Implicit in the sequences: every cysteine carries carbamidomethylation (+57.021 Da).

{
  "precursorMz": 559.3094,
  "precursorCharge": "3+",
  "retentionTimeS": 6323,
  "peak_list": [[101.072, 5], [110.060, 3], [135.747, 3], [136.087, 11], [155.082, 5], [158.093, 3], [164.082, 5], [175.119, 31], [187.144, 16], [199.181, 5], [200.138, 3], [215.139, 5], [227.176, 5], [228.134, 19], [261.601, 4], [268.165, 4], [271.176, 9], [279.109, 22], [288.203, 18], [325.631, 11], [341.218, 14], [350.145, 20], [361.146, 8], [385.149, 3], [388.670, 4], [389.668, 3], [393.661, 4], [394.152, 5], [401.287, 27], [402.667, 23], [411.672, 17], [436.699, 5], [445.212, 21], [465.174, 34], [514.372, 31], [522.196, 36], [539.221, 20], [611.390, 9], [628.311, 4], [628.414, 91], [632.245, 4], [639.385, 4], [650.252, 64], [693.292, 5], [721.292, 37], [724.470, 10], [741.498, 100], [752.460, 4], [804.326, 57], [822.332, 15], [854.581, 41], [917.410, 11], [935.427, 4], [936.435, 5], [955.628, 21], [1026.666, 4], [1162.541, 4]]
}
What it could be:
* (+26.02)-HDADGQATLLNLLLR: 85%
* none of these: 15%
Mods: an acetaldehyde adduct on the N-terminus
Monoisotopic mass: 1674.9053 Da
Precursor mass error: +0.6 ppm
Matched intensity: 90%
Backbone bonds with an ion: 14 of 14
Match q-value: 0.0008
Observed mass: 1674.906 Da
Residues the ladder does not order: none
Labelled peaks:
y1 175.119
y2 288.203
y3 401.287
y4 514.372
y5 628.414
y6 741.498
y7 854.581
y8 955.628
y9 1026.666
b1 164.082
b2 279.109
b3 350.145
b4 465.174
b5 522.196
b5++ 261.601
b6 650.252
b6++ 325.631
b7 721.292
b7++ 361.146
b8 822.332
b8++ 411.672
b9 935.427
b11 1162.541
y1-NH3 158.093
y2-NH3 271.176
y5-NH3 611.390
y6-NH3 724.470
b6-H2O 632.245
b8-H2O 804.326
b8-H2O++ 402.667
b9-H2O 917.410
a1 136.087
a7 693.292
int(TL-CO) 187.144
int(LL-CO) 199.181
int(LN-CO) 200.138
int(TL) 215.139
int(LL) 227.176
int(LN) 228.134
int(LLN) 341.218
imm. Q 101.072

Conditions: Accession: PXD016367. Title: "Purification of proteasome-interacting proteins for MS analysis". Taxon: Homo sapiens. Sample conditions: strain: HCT116; material: cells; genotype: PSMD6-EGFP-3xFLAG knock-in (homozygous); treatment: formaldehyde cross-linking 0.2%; extract: anti-FLAG pull-down, FLAG peptide elution. Protease: trypsin. Spectra were recorded on Q Exactive using HCD fragmentation.